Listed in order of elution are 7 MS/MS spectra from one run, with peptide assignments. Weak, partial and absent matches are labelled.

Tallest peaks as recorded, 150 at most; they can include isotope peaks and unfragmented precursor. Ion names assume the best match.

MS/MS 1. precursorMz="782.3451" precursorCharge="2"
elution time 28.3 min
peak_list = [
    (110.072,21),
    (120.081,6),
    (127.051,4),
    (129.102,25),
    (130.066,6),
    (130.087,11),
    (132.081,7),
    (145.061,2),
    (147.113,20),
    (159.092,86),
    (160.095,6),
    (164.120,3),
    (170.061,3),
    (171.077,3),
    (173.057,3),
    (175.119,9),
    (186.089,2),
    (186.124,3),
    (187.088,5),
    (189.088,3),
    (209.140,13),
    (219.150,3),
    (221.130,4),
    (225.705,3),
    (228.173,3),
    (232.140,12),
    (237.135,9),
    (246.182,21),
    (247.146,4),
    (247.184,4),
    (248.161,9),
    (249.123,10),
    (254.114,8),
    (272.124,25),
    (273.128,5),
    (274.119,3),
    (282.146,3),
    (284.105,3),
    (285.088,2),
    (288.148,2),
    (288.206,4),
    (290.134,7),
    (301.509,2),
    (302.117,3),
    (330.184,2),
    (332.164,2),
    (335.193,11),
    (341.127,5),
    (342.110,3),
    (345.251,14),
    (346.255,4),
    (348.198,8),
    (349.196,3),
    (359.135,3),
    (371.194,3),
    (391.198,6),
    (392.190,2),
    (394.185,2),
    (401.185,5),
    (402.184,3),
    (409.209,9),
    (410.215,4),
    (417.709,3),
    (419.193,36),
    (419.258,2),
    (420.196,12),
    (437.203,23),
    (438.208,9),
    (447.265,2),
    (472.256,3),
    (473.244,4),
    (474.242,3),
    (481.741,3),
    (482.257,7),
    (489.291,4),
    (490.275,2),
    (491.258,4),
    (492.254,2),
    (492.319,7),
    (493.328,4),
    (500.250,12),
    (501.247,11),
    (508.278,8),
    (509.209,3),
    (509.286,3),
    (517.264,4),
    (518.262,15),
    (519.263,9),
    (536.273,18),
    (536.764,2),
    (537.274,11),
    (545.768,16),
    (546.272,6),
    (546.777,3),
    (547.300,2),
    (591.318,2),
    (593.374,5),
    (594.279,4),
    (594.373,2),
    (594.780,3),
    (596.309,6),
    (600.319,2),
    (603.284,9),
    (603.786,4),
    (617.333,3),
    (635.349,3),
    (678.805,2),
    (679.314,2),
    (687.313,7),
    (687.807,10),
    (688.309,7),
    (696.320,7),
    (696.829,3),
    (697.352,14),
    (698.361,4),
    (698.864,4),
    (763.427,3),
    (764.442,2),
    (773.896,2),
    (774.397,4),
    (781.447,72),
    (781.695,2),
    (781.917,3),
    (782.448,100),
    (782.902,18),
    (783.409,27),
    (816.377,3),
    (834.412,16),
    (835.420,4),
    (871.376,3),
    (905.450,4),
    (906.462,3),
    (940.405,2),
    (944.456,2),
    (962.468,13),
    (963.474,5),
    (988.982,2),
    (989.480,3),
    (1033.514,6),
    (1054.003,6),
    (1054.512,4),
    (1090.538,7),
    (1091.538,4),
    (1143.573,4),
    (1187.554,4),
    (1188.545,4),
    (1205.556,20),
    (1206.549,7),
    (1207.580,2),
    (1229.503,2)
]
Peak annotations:
- 147.113: y(1)+ +K
- 248.161: y(2)+ +T
- 335.193: y(3)+ +S
- 482.257: y(4)+ +F
- 596.309: y(5)+ +N
- 697.352: y(6)+ +T
- 834.412: y(7)+ +H
- 417.709: y(7)++
- 905.450: y(8)+ +A
- 962.468: y(9)+ +G
- 481.741: y(9)++
- 1033.514: y(10)+ +A
- 517.264: y(10)++
- 1090.538: y(11)+ +G
- 545.768: y(11)++
- 1205.556: y(12)+ +N[Deamidated]
- 603.284: y(12)++
- 696.320: y(13)++ +W
- 173.057: b(2)+ +GD
- 359.135: b(3)+ +W
- 1229.503: b(12)+
- 129.102: y(1)-H2O+
- 130.087: y(1)-NH3+
- 944.456: y(9)-H2O+
- 536.764: y(11)-H2O++
- 1187.554: y(12)-H2O+
- 594.279: y(12)-H2O++
- 687.313: y(13)-H2O++
- 687.807: y(13)-NH3++
- 341.127: b(3)-H2O+
- 145.061: a(2)+
- 171.077: int ST-H2O
- 186.089: int GAG
- 189.088: int ST
- 274.119: int DW-CO
- 302.117: int DW
- 110.072: imm. H
- 120.081: imm. F
- 159.092: imm. W
- 160.095: imm. W M+1
- 546.272: y(11)++ M+1
- 546.777: y(11)++ M+2
- 594.780: y(12)-H2O++ M+1
- 603.786: y(12)++ M+1
- 688.309: y(13)-NH3++ M+1
- 698.361: y(6)+ M+1
- 835.420: y(7)+ M+1
- 963.474: y(9)+ M+1
- 1091.538: y(11)+ M+1
- 1206.549: y(12)+ M+1
Shortlist: {"GDWN[Deamidated]GAGAHTNFSTK": "firm"}

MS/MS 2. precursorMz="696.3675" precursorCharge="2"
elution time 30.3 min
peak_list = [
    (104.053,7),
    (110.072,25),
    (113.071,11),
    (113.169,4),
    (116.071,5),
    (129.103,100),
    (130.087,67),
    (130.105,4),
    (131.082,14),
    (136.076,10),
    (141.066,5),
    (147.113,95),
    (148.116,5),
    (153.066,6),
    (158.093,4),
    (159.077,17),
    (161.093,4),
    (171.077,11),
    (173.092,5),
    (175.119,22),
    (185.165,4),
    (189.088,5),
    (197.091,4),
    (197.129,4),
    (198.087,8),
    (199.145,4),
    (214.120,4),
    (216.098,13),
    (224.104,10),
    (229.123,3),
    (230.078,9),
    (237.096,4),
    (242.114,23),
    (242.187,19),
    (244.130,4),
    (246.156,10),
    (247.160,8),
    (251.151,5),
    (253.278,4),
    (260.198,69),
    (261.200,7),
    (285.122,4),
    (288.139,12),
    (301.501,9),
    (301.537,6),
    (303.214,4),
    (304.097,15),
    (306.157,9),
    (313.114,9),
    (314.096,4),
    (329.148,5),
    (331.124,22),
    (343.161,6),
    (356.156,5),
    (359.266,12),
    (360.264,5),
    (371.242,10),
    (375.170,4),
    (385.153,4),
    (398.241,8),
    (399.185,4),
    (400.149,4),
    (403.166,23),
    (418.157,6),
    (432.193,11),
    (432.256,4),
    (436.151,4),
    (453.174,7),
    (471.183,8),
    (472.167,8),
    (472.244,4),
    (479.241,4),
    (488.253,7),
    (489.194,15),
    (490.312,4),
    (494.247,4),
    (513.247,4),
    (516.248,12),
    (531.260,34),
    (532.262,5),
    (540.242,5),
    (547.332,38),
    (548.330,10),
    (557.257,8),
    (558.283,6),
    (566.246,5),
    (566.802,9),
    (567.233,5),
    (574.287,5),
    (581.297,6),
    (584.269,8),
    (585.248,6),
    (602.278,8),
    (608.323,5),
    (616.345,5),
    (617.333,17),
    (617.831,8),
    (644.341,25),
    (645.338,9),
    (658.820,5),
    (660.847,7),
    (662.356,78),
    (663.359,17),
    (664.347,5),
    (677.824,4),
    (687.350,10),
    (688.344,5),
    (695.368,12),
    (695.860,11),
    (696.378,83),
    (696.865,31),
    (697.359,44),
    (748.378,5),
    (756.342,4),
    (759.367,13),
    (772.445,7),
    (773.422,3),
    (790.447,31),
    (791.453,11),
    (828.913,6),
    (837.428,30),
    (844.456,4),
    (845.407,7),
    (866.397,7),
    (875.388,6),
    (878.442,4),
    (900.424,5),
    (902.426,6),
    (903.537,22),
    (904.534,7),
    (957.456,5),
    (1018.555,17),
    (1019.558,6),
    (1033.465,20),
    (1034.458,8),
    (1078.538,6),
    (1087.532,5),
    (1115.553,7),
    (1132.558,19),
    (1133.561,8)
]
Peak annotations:
- 147.113: y(1)+ +K
- 260.198: y(2)+ +L
- 359.266: y(3)+ +V
- 490.312: y(4)+ +M
- 547.332: y(5)+ +G
- 662.356: y(6)+ +N[Deamidated]
- 790.447: y(7)+ +K
- 903.537: y(8)+ +L
- 1018.555: y(9)+ +D
- 566.802: y(10)++ +N
- 617.333: y(11)++ +T
- 660.847: y(12)++ +S
- 159.077: b(2)+ +AS
- 489.194: b(5)+ +TND
- 602.278: b(6)+ +L
- 845.407: b(8)+ +KN[Deamidated]
- 902.426: b(9)+ +G
- 1033.465: b(10)+ +M
- 129.103: y(1)-H2O+
- 130.087: y(1)-NH3+
- 242.187: y(2)-H2O+
- 773.422: y(7)-NH3+
- 608.323: y(11)-H2O++
- 141.066: b(2)-H2O+
- 242.114: b(3)-H2O+
- 356.156: b(4)-H2O+
- 471.183: b(5)-H2O+
- 472.167: b(5)-NH3+
- 584.269: b(6)-H2O+
- 585.248: b(6)-NH3+
- 131.082: a(2)+
- 574.287: a(6)+
- 687.350: precursor-H2O++
- 161.093: int ST-CO
- 171.077: int ST-H2O
- 189.088: int ST
- 198.087: int TN-H2O
- 216.098: int TN
- 230.078: int ND
- 244.130: int KN[Deamidated]
- 288.139: int GMV
- 304.097: int N[Deamidated]GM
- 313.114: int TND-H2O
- 331.124: int TND
- 343.161: int NDL
- 403.166: int N[Deamidated]GMV
- 418.157: int STND
- 432.193: int KN[Deamidated]GM
- 472.244: int DLKN[Deamidated]
- 104.053: imm. M
- 130.105: y(1)-H2O+ M+1
- 148.116: y(1)+ M+1
- 261.200: y(2)+ M+1
- 617.831: y(11)++ M+1
- 663.359: y(6)+ M+1
- 791.453: y(7)+ M+1
- 904.534: y(8)+ M+1
- 1019.558: y(9)+ M+1
Shortlist: {"ASTNDLKN[Deamidated]GMVLK": "firm"}

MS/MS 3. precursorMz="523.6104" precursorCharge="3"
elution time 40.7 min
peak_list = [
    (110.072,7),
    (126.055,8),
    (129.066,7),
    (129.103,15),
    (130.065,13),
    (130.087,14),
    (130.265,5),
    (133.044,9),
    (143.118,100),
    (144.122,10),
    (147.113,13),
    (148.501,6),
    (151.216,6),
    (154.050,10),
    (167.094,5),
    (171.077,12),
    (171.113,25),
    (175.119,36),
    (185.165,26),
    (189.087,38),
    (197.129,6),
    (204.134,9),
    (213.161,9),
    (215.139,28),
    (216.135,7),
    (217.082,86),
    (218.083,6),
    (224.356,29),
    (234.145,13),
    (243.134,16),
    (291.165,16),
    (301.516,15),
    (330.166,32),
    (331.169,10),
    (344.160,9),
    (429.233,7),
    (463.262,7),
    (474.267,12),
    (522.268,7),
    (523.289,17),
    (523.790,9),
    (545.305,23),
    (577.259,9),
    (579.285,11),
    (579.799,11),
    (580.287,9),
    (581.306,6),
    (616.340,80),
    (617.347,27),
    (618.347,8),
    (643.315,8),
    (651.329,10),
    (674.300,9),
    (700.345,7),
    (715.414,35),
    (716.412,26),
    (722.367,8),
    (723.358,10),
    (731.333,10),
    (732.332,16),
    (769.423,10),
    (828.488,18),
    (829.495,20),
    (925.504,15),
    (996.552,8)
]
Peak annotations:
- 147.113: y(1)+ +K
- 234.145: y(2)+ +S
- 769.423: y(6)+
- 925.504: y(8)+ +GV
- 463.262: y(8)++
- 996.552: y(9)+ +A
- 643.315: y(11)++ +EC[Carbamidomethyl]
- 171.113: b(2)+ +AV
- 129.103: y(1)-H2O+
- 130.087: y(1)-NH3+
- 216.135: y(2)-H2O+
- 143.118: a(2)+
- 429.233: int DILS
- 522.268: int VH[Carbamidomethyl]DI
- 110.072: imm. H
- 133.044: imm. C(cam)
- 144.122: a(2)+ M+1
Shortlist: {"AVLEC[Carbamidomethyl]AGVH[Carbamidomethyl]DILSK": "tentative", "AVLEC[Carbamidomethyl]AGVHD[Carbamidomethyl]ILSK": "speculative"}

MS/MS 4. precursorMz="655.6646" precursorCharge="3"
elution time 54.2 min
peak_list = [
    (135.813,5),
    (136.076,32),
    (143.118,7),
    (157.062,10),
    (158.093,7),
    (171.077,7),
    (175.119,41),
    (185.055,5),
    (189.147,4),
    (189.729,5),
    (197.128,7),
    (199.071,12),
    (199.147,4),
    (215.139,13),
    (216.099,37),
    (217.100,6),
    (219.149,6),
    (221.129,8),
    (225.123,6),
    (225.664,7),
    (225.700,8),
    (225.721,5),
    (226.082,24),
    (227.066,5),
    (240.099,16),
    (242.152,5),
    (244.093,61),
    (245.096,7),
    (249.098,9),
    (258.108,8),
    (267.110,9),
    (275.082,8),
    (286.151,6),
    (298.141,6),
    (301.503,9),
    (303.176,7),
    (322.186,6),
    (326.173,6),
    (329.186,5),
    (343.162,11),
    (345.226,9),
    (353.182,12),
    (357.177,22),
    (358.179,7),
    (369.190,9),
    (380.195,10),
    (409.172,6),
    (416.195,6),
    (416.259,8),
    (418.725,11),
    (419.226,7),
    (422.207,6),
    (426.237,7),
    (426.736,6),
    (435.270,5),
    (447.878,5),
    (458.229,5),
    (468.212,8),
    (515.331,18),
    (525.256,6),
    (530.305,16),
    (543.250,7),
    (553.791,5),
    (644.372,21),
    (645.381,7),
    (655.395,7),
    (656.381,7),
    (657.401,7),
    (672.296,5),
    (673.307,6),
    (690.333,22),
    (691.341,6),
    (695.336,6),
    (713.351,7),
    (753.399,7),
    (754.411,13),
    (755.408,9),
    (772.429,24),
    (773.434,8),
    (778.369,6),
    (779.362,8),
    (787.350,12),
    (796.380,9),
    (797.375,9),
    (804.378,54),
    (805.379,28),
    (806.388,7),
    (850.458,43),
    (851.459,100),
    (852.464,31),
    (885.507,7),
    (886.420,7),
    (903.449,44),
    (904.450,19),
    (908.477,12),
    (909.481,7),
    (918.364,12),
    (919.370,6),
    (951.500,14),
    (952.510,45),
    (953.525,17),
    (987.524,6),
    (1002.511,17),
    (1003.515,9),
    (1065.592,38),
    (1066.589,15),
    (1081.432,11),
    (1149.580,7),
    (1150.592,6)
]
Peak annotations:
- 175.119: y(1)+ +R
- 303.176: y(2)+ +Q
- 416.259: y(3)+ +L
- 530.305: y(4)+ +N
- 690.333: y(5)+ +C[Carbamidomethyl]
- 804.378: y(6)+ +N
- 903.449: y(7)+ +V
- 1002.511: y(8)+ +V
- 1149.580: y(9)+ +F
- 258.108: b(2)+ +EQ
- 713.351: b(6)+
- 158.093: y(1)-NH3+
- 286.151: y(2)-NH3+
- 673.307: y(5)-NH3+
- 787.350: y(6)-NH3+
- 886.420: y(7)-NH3+
- 240.099: b(2)-H2O+
- 353.182: b(3)-H2O+
- 468.212: b(4)-H2O+
- 695.336: b(6)-H2O+
- 796.380: b(7)-H2O+
- 343.162: int LDN
- 357.177: int QLD
- 358.179: int QLD M+1
- 691.341: y(5)+ M+1
- 805.379: y(6)+ M+1
- 806.388: y(6)+ M+2
- 904.450: y(7)+ M+1
- 1003.515: y(8)+ M+1
- 1150.592: y(9)+ M+1
Shortlist: {"EQLDNLTFVVNC[Carbamidomethyl]NLQR via the M+2 peak": "firm"}

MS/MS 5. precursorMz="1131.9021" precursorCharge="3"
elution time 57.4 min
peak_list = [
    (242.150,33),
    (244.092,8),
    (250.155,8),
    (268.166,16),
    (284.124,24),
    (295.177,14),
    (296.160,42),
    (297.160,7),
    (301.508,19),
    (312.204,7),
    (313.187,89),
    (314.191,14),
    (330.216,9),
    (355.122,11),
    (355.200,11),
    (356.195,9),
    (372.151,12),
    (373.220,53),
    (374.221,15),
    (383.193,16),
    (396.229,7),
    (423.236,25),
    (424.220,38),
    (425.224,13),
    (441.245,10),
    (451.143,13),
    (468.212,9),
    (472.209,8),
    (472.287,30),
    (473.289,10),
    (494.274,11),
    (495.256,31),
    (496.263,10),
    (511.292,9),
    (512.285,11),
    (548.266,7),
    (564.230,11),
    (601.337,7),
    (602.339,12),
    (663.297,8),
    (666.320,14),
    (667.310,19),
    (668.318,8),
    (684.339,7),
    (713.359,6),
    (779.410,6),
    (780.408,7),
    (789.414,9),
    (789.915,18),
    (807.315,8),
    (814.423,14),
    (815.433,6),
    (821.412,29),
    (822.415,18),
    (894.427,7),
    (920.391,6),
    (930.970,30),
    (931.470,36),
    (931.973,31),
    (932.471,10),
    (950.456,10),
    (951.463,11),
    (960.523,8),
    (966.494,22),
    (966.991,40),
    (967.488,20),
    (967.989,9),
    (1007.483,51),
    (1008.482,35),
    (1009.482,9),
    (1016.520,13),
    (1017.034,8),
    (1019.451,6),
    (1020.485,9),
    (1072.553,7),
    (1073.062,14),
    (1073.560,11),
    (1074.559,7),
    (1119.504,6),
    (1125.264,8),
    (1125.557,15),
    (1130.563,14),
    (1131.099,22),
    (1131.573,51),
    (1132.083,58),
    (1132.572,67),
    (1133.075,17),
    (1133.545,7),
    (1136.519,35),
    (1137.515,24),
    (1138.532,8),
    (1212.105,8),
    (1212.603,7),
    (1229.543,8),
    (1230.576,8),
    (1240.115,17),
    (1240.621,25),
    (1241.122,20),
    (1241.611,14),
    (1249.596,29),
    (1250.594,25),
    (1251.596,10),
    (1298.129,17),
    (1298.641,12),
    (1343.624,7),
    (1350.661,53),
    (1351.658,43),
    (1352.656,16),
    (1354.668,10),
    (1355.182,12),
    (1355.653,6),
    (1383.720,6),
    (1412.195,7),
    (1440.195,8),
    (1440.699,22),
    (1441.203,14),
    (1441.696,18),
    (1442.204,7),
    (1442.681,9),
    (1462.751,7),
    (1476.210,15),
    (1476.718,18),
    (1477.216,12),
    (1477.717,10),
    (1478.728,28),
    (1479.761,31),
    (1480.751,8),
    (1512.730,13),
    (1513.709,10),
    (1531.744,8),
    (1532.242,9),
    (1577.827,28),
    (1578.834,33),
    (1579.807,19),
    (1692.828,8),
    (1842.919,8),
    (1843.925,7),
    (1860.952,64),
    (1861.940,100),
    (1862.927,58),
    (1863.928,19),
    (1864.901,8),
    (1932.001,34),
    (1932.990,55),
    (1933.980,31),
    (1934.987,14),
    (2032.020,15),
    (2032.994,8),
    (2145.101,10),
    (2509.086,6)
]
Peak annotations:
- 373.220: y(3)+ +PTR
- 472.287: y(4)+ +V
- 601.337: y(5)+ +E
- 821.412: y(7)+ +GY
- 950.456: y(8)+ +E
- 1007.483: y(9)+ +G
- 1136.519: y(10)+ +E
- 1249.596: y(11)+ +L
- 1350.661: y(12)+ +T
- 1478.728: y(13)+ +K
- 1577.827: y(14)+ +V
- 789.414: y(14)++
- 1692.828: y(15)+ +D
- 1860.952: y(17)+ +PA
- 930.970: y(17)++
- 1932.001: y(18)+ +A
- 966.494: y(18)++
- 1072.553: y(20)++ +LV
- 1240.115: y(23)++ +GYD
- 1440.195: y(27)++
- 313.187: b(3)+ +QAL
- 441.245: b(4)+ +Q
- 512.285: b(5)+ +A
- 684.339: b(7)+ +GD
- 356.195: y(3)-NH3+
- 1119.504: y(10)-NH3+
- 780.408: y(14)-H2O++
- 1842.919: y(17)-H2O+
- 295.177: b(3)-H2O+
- 296.160: b(3)-NH3+
- 423.236: b(4)-H2O+
- 424.220: b(4)-NH3+
- 494.274: b(5)-H2O+
- 495.256: b(5)-NH3+
- 666.320: b(7)-H2O+
- 667.310: b(7)-NH3+
- 779.410: b(8)-H2O+
- 894.427: b(9)-H2O+
- 951.463: b(10)-H2O+
- 1229.543: b(12)-H2O+
- 1343.624: b(13)-NH3+
- 1442.681: b(14)-NH3+
- 1512.730: b(15)-H2O+
- 1513.709: b(15)-NH3+
- 1212.105: b(24)-H2O++
- 242.150: int LQ
- 244.092: int AGD
- 268.166: int VAP
- 284.124: int PAD
- 372.151: int QAGD
- 383.193: int PADV
- 451.143: int DGYD
- 297.160: b(3)-NH3+ M+1
- 314.191: b(3)+ M+1
- 374.221: y(3)+ M+1
- 425.224: b(4)-NH3+ M+1
- 473.289: y(4)+ M+1
- 496.263: b(5)-NH3+ M+1
- 602.339: y(5)+ M+1
- 668.318: b(7)-NH3+ M+1
- 789.915: y(14)++ M+1
- 822.415: y(7)+ M+1
- 931.470: y(17)++ M+1
- 931.973: y(17)++ M+2
- 932.471: y(17)++ M+3
- 966.991: y(18)++ M+1
- 967.488: y(18)++ M+2
- 967.989: y(18)++ M+3
- 1008.482: y(9)+ M+1
- 1009.482: y(9)+ M+2
- 1073.062: y(20)++ M+1
- 1073.560: y(20)++ M+2
- 1137.515: y(10)+ M+1
- 1212.603: b(24)-H2O++ M+1
- 1240.621: y(23)++ M+1
- 1241.122: y(23)++ M+2
- 1250.594: y(11)+ M+1
- 1251.596: y(11)+ M+2
- 1351.658: y(12)+ M+1
- 1352.656: y(12)+ M+2
- 1440.699: y(27)++ M+1
- 1441.203: y(27)++ M+2
- 1441.696: y(27)++ M+3
- 1578.834: y(14)+ M+1
- 1843.925: y(17)-H2O+ M+1
- 1861.940: y(17)+ M+1
- 1932.990: y(18)+ M+1
- 1933.980: y(18)+ M+2
- 1934.987: y(18)+ M+3
Shortlist: {"QALQAGDIDGYDLVAPADVKTLEGEGYEVPTR via the M+3 peak": "firm"}

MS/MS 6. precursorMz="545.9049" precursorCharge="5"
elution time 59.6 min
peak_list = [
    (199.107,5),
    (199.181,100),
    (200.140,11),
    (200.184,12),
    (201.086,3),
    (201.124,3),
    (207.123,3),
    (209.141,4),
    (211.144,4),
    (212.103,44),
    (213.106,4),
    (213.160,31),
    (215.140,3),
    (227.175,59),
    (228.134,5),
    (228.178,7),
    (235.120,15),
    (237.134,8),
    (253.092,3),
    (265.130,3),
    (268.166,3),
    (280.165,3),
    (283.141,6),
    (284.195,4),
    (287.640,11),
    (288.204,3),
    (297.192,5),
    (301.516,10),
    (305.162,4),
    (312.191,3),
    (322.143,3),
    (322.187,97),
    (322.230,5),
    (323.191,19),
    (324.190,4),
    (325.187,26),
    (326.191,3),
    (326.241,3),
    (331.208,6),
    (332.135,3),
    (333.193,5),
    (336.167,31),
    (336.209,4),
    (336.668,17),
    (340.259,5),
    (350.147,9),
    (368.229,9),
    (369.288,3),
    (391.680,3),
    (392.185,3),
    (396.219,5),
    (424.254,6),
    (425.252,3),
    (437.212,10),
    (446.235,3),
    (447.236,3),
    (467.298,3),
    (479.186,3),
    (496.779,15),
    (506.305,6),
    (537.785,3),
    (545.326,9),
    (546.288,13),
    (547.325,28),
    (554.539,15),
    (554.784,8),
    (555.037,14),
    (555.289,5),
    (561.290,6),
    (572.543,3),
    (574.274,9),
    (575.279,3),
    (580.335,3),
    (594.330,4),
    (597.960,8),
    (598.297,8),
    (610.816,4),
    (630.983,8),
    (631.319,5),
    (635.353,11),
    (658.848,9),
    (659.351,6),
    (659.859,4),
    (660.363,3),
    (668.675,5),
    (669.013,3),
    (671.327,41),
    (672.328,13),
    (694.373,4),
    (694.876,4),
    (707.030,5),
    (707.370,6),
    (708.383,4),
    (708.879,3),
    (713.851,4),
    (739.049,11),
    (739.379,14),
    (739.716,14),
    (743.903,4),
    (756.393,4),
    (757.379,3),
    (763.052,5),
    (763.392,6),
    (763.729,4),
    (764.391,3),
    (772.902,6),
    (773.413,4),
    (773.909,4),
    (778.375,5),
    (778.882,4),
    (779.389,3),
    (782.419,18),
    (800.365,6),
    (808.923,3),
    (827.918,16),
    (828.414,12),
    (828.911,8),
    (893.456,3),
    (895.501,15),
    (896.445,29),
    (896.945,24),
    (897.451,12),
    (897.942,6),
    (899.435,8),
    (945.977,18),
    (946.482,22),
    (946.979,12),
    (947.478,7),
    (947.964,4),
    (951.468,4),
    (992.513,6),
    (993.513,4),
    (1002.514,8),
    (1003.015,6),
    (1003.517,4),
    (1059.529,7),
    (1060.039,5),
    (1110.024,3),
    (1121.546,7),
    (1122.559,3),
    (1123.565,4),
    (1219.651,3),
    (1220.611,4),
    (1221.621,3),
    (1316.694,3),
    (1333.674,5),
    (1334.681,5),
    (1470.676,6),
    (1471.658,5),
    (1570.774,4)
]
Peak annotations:
- 322.187: y(2)+ +FR
- 437.212: y(3)+ +D
- 574.274: y(4)+ +H
- 287.640: y(4)++
- 671.327: y(5)+ +P
- 336.167: y(5)++
- 800.365: y(6)+ +E
- 899.435: y(7)+ +V
- 713.851: y(11)++
- 778.375: y(12)++ +E
- 827.918: y(13)++ +V
- 896.445: y(14)++ +H
- 597.960: y(14)+++
- 945.977: y(15)++ +V
- 630.983: y(15)+++
- 1002.514: y(16)++ +I
- 668.675: y(16)+++
- 1059.529: y(17)++ +N
- 739.049: y(18)+++ +P
- 227.175: b(2)+ +LL
- 340.259: b(3)+ +L
- 305.162: y(2)-NH3+
- 391.680: y(6)-H2O++
- 1123.565: y(9)-H2O+
- 199.181: a(2)+
- 200.140: int NI-CO
- 207.123: int PH-CO
- 209.141: int VH-CO
- 212.103: int PN
- 213.160: int LV
- 228.134: int NI
- 235.120: int PH
- 237.134: int VH
- 253.092: int HD
- 268.166: int VAP
- 283.141: int APN
- 284.195: int LVA
- 325.187: int PNI
- 326.241: int LLV
- 350.147: int PHD
- 424.254: int PNIV
- 479.186: int EPHD
- 200.184: a(2)+ M+1
- 213.106: int PN M+1
- 228.178: b(2)+ M+1
- 323.191: y(2)+ M+1
- 326.191: int PNI M+1
- 336.668: y(5)++ M+1
- 392.185: y(6)-H2O++ M+1
- 575.279: y(4)+ M+1
- 598.297: y(14)+++ M+1
- 631.319: y(15)+++ M+1
- 669.013: y(16)+++ M+1
- 672.328: y(5)+ M+1
- 739.379: y(18)+++ M+1
- 739.716: y(18)+++ M+2
- 778.882: y(12)++ M+1
- 779.389: y(12)++ M+2
- 828.414: y(13)++ M+1
- 828.911: y(13)++ M+2
- 896.945: y(14)++ M+1
- 897.451: y(14)++ M+2
- 946.482: y(15)++ M+1
- 946.979: y(15)++ M+2
- 947.478: y(15)++ M+3
- 1003.015: y(16)++ M+1
- 1003.517: y(16)++ M+2
- 1060.039: y(17)++ M+1
Shortlist: {"LLLVAPNIVHVERELEVEPHDFR via the M+1 peak": "firm"}

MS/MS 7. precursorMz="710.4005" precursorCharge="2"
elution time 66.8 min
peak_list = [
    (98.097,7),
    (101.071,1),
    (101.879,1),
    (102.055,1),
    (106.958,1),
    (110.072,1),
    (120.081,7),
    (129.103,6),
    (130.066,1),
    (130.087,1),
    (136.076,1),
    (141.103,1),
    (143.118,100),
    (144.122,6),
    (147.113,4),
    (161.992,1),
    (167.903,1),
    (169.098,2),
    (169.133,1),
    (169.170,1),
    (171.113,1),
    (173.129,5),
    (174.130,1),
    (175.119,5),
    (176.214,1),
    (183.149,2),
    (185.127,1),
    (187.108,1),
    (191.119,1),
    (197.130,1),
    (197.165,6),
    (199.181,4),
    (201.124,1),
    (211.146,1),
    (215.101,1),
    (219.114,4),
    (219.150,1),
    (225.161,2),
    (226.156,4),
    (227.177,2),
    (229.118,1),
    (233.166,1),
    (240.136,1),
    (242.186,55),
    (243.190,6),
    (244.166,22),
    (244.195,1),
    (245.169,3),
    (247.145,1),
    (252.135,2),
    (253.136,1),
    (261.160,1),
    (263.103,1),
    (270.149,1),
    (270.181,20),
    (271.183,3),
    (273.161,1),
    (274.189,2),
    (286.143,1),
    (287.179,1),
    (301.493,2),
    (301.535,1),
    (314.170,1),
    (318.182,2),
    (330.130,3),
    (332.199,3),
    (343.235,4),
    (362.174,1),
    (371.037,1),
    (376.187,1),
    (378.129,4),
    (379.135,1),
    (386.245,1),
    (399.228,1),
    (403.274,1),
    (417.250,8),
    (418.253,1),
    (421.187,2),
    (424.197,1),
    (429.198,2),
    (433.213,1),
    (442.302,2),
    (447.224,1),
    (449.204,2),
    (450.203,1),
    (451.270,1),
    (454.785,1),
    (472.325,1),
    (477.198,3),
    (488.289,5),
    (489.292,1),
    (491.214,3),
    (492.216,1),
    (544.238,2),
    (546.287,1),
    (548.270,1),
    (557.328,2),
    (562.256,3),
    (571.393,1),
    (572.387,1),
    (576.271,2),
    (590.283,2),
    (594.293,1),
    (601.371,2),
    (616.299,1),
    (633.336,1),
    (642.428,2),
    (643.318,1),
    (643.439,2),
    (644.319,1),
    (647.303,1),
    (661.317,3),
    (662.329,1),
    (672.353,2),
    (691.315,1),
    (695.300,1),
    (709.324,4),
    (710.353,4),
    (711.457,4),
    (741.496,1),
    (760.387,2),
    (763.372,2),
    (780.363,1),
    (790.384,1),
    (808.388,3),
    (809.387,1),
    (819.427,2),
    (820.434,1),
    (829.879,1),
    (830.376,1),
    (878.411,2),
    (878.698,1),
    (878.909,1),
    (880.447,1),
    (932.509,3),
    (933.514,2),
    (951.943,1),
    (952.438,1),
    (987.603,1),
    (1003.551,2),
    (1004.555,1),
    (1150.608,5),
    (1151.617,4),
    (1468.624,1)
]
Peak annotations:
- 147.113: y(1)+ +K
- 244.166: y(2)+ +P
- 343.235: y(3)+ +V
- 442.302: y(4)+ +V
- 557.328: y(5)+ +D
- 672.353: y(6)+ +D
- 819.427: y(7)+ +F
- 932.509: y(8)+ +L
- 1003.551: y(9)+ +A
- 1150.608: y(10)+ +F
- 171.113: b(1)+ +[Carbamidomethyl]-I
- 270.181: b(2)+ +V
- 417.250: b(3)+ +F
- 488.289: b(4)+ +A
- 601.371: b(5)+ +L
- 129.103: y(1)-H2O+
- 130.087: y(1)-NH3+
- 226.156: y(2)-H2O+
- 143.118: a(1)+
- 242.186: a(2)+
- 169.133: int VP-CO
- 185.127: int AL
- 187.108: int DV-CO
- 191.119: int FA-CO
- 197.130: int VP
- 215.101: int DV
- 219.114: int FA
- 219.150: int VF-CO
- 233.166: int LF-CO
- 247.145: int VF
- 261.160: int LF
- 263.103: int FD
- 314.170: int DVV
- 318.182: int VFA
- 330.130: int DDV
- 332.199: int FAL
- 376.187: int LFD
- 378.129: int FDD
- 429.198: int DDVV
- 447.224: int ALFD
- 477.198: int FDDV
- 491.214: int LFDD
- 120.081: imm. F
- 144.122: a(1)+ M+1
- 243.190: a(2)+ M+1
- 244.195: a(2)+ M+2
- 245.169: y(2)+ M+1
- 271.183: b(2)+ M+1
- 379.135: int FDD M+1
- 418.253: b(3)+ M+1
- 489.292: b(4)+ M+1
- 492.216: int LFDD M+1
- 820.434: y(7)+ M+1
- 933.514: y(8)+ M+1
- 1004.555: y(9)+ M+1
- 1151.617: y(10)+ M+1
Shortlist: {"[Carbamidomethyl]-IVFALFDDVVPK": "good"}

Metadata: Taxonomy: Streptomyces peucetius subsp. caesius. The digesting enzyme was trypsin. Run on Q Exactive HF, fragmented with HCD.